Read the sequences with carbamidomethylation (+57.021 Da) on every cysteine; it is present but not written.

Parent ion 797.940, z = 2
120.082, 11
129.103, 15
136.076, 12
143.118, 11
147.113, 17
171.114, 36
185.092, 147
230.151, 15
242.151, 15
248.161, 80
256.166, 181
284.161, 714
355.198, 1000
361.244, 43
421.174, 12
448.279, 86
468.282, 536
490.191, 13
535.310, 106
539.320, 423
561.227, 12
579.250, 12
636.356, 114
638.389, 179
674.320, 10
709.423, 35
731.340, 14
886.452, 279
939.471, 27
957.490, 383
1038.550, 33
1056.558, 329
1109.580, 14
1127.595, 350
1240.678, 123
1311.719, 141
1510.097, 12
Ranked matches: none found
Precursor neutral mass: 1593.865 Da

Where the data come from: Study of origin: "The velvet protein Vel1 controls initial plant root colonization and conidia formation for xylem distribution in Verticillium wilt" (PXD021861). Material from Verticillium dahliae JR2 was analysed. Sample details: strain: JR2; material: mycelium; medium: potato dextrose medium; time: 72 h growth; extract: GFP-Trap affinity pull-down. Proteolysis: trypsin. Instrument for these spectra: Q Exactive HF. Processing: isotope clusters collapsed and converted to charge 1; other peaks left as measured.